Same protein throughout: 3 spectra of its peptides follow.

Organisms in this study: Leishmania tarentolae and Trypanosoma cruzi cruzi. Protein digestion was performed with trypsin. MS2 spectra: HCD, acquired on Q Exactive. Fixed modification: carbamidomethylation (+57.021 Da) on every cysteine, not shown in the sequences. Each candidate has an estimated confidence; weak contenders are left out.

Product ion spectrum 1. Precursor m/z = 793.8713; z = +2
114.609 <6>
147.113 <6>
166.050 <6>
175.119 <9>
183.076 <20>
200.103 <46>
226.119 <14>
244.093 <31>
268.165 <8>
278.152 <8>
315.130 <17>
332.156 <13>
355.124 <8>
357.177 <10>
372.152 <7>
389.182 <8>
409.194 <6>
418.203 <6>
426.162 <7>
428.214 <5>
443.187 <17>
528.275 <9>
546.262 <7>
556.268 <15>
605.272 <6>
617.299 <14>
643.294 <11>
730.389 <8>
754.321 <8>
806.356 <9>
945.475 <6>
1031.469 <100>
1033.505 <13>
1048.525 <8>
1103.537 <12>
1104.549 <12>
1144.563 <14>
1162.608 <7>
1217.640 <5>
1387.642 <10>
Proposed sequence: AQDQLPQYSFMMK (0.99)
Fragment ions:
114.609 <6> [?]
147.113 <6> [y1]
166.050 <6> [?]
175.119 <9> [?]
183.076 <20> [b2-17]
200.103 <46> [b2]
226.119 <14> [int PQ]
244.093 <31> [int QD]
268.165 <8> [?]
278.152 <8> [y2]
315.130 <17> [b3]
332.156 <13> [?]
355.124 <8> [?]
357.177 <10> [int DQL]
372.152 <7> [int QDQ]
389.182 <8> [int PQY]
409.194 <6> [y3]
418.203 <6> [?]
426.162 <7> [b4-17]
428.214 <5> [?]
443.187 <17> [b4]
528.275 <9> [a5]
546.262 <7> [?]
556.268 <15> [b5]
605.272 <6> [?]
617.299 <14> [?]
643.294 <11> [y5]
730.389 <8> [?]
754.321 <8> [int PQYSFM]
806.356 <9> [y6]
945.475 <6> [?]
1031.469 <100> [b9]
1033.505 <13> [?]
1048.525 <8> [?]
1103.537 <12> [?]
1104.549 <12> [?]
1144.563 <14> [y9]
1162.608 <7> [?]
1217.640 <5> [?]
1387.642 <10> [y11]
Further peaks fit a co-eluting peptide: QIGAHGGADAVALIASSQIAQNER (3+, m/z 793.08): 175.119 is y1 | 418.203 is y3 | 546.262 is y4 | 617.299 is y5 | 730.389 is y6 | 945.475 is y8 | 1103.537 is y10

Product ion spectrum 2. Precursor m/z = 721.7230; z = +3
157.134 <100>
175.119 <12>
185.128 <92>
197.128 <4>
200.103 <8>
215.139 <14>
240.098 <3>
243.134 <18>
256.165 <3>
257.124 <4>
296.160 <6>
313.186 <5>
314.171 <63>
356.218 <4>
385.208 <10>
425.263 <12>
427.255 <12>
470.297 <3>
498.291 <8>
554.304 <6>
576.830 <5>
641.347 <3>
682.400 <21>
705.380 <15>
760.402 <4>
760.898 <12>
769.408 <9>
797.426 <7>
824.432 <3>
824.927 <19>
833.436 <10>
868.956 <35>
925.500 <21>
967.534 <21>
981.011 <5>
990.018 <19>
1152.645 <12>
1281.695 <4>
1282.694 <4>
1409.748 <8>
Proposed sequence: ALELAQQGAEGKGLDKEHLR (0.99)
Fragment ions:
157.134 <100> [a2]
175.119 <12> [y1]
185.128 <92> [b2]
197.128 <4> [?]
200.103 <8> [int AQ]
215.139 <14> [int LE-28]
240.098 <3> [?]
243.134 <18> [int LE]
256.165 <3> [?]
257.124 <4> [int QQ]
296.160 <6> [b3-18]
313.186 <5> [int LAQ]
314.171 <63> [b3]
356.218 <4> [int LEL]
385.208 <10> [?]
425.263 <12> [y3]
427.255 <12> [b4]
470.297 <3> [a5]
498.291 <8> [b5]
554.304 <6> [y4]
576.830 <5> [y10(2+)]
641.347 <3> [y11(2+)]
682.400 <21> [y5]
705.380 <15> [y13(2+)]
760.402 <4> [y14-18(2+)]
760.898 <12> [y14-17(2+)]
769.408 <9> [y14(2+)]
797.426 <7> [y6]
824.432 <3> [y15-18(2+)]
824.927 <19> [y15-17(2+)]
833.436 <10> [y15(2+)]
868.956 <35> [y16(2+)]
925.500 <21> [y17(2+)]
967.534 <21> [y8]
981.011 <5> [y18-18(2+)]
990.018 <19> [y18(2+)]
1152.645 <12> [y10]
1281.695 <4> [y11]
1282.694 <4> [y11+i]
1409.748 <8> [y13]

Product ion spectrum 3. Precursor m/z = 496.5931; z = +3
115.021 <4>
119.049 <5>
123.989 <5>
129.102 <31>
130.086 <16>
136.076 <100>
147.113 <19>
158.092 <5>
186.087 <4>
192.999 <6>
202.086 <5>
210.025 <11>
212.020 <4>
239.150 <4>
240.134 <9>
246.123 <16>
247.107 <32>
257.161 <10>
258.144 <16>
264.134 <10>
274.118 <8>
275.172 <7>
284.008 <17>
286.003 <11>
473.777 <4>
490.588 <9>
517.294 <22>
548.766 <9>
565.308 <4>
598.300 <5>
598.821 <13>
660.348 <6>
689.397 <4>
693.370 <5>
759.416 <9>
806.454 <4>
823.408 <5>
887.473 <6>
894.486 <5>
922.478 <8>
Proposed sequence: QYYSTRPFAVQK (0.99)
Fragment ions:
115.021 <4> [?]
119.049 <5> [?]
123.989 <5> [?]
129.102 <31> [y1-18]
130.086 <16> [y1-17]
136.076 <100> [Imm-Y]
147.113 <19> [y1]
158.092 <5> [?]
186.087 <4> [?]
192.999 <6> [?]
202.086 <5> [?]
210.025 <11> [?]
212.020 <4> [?]
239.150 <4> [?]
240.134 <9> [?]
246.123 <16> [?]
247.107 <32> [?]
257.161 <10> [y2-18]
258.144 <16> [y2-17]
264.134 <10> [a2]
274.118 <8> [b2-18]
275.172 <7> [y2]
284.008 <17> [?]
286.003 <11> [?]
473.777 <4> [y8(2+)]
490.588 <9> [p-18(3+)]
517.294 <22> [y9(2+)]
548.766 <9> [b9-18(2+)]
565.308 <4> [?]
598.300 <5> [b10-18(2+)]
598.821 <13> [y10(2+)]
660.348 <6> [?]
689.397 <4> [y6]
693.370 <5> [?]
759.416 <9> [?]
806.454 <4> [?]
823.408 <5> [?]
887.473 <6> [?]
894.486 <5> [?]
922.478 <8> [?]

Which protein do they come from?
Ribosomal protein L22p/L17e (LtaPh_2208300, A0A640KFR6, Leishmania tarentolae).

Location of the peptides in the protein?
QYYSTRPFAVQK (41-52), AQDQLPQYSFMMK (125-137), ALELAQQGAEGKGLDKEHLR (179-198).

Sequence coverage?
Sequence coverage is 16% (45 of 279 residues).